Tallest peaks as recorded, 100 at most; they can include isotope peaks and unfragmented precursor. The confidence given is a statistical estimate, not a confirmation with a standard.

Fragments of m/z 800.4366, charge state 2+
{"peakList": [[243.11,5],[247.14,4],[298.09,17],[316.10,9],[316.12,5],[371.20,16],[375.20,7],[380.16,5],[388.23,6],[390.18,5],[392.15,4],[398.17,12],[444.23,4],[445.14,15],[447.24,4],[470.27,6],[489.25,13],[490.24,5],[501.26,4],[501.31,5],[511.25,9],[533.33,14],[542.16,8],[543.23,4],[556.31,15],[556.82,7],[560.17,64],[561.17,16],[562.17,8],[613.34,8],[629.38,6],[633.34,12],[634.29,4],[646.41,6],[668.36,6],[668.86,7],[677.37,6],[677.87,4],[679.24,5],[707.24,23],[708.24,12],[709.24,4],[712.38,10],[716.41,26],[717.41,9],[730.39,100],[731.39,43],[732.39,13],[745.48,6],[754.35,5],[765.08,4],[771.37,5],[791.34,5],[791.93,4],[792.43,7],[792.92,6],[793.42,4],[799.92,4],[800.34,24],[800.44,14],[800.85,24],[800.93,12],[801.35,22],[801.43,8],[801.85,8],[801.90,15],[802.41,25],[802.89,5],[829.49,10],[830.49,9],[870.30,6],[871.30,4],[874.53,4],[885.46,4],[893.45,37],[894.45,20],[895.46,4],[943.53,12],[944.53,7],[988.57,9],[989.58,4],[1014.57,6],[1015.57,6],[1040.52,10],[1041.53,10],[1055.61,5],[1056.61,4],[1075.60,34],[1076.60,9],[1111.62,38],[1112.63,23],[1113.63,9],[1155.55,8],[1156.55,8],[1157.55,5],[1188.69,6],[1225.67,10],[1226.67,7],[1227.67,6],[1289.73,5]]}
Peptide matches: {"VFQNPANLSQLVNR": "confident"}
Precursor error: +3.6 ppm
Backbone bonds with an ion: 10 of 13
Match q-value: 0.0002
Interpreted peaks: b2 = 247.14 | y3-NH3 = 371.20 | b3 = 375.20 | y3 = 388.23 | b4 = 489.25 | y4 = 501.31 | y10^2 = 556.31 | y10^2 iso1 = 556.82 | y11^2 = 613.34 | y5 = 629.38 | y12-H2O^2 = 668.36 | y12-NH3^2 = 668.86 | y12^2 = 677.37 | y12^2 iso1 = 677.87 | y6 = 716.41 | y6 iso1 = 717.41 | b7-NH3 = 754.35 | b7 = 771.37 | parent-NH3^2 = 791.93 | parent-NH3^2 iso1 = 792.43 | parent^2 = 800.44 | parent^2 iso1 = 800.93 | parent^2 iso2 = 801.43 | y7 = 829.49 | y7 iso1 = 830.49 | y8 = 943.53 | y8 iso1 = 944.53 | y9 = 1014.57 | y9 iso1 = 1015.57 | y10 = 1111.62 | y10 iso1 = 1112.63 | y10 iso2 = 1113.63 | y11 = 1225.67 | y11 iso1 = 1226.67 | y11 iso2 = 1227.67

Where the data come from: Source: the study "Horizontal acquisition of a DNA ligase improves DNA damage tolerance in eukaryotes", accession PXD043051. The sample comes from Adineta vaga. Sample details: material: whole animal soluble protein extract. The proteins were cleaved with trypsin. Source instrument: timsTOF Pro.